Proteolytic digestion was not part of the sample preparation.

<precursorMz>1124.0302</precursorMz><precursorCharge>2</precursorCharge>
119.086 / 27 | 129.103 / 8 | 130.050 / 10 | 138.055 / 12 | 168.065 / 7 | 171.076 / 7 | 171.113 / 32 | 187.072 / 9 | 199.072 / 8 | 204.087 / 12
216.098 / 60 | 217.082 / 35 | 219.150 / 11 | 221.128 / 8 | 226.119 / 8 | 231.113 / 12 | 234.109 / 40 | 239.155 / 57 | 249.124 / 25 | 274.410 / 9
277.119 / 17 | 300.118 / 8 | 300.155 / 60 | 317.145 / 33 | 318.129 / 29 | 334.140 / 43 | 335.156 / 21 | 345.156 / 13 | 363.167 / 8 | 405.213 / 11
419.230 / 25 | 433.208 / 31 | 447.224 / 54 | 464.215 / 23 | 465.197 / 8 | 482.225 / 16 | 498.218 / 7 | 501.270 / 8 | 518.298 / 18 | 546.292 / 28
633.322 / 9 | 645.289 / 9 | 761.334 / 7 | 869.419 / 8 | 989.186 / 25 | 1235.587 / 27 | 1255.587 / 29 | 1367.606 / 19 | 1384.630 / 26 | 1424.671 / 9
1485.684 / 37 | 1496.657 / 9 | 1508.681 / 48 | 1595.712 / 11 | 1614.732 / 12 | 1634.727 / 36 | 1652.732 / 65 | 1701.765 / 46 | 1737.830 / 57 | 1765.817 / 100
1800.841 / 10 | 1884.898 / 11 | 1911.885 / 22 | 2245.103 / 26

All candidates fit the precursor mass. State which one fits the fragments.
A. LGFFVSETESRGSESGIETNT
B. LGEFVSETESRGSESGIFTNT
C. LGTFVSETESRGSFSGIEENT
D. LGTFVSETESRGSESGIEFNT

B, which is LGEFVSETESRGSESGIFTNT. Matching b and y ions: 3 for A, 19 for B, 5 for C and 6 for D.

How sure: 99%
Peaks accounted for: 171.113 (b2+) | 187.072 (GE internal) | 216.098 (y2-H2O+) | 217.082 (y2-NH3+) | 221.128 (FT-CO internal) | 231.113 (FT-H2O internal) | 234.109 (y2+) | 249.124 (FT internal) | 277.119 (EF internal) | 300.155 (b3+) | 317.145 (y3-H2O+) | 318.129 (y3-NH3+) | 334.140 (GEF internal) | 335.156 (y3+) | 345.156 (FTN-H2O internal) | 363.167 (FTN internal) | 405.213 (SGIF internal) | 419.230 (a4+) | 433.208 (GEFV internal) | 447.224 (b4+) | 464.215 (y4-H2O+) | 465.197 (y4-NH3+) | 482.225 (y4+) | 518.298 (a5+) | 546.292 (b5+) | 633.322 (b6+) | 1235.587 (b11+) | 1255.587 (y12+) | 1367.606 (y13-NH3+) | 1384.630 (y13+) | 1485.684 (y14+) | 1508.681 (b14+) | 1595.712 (b15+) | 1614.732 (y15+) | 1634.727 (b16-H2O+) | 1652.732 (b16+) | 1701.765 (y16+) | 1737.830 (a17+) | 1765.817 (b17+) | 1800.841 (y17+)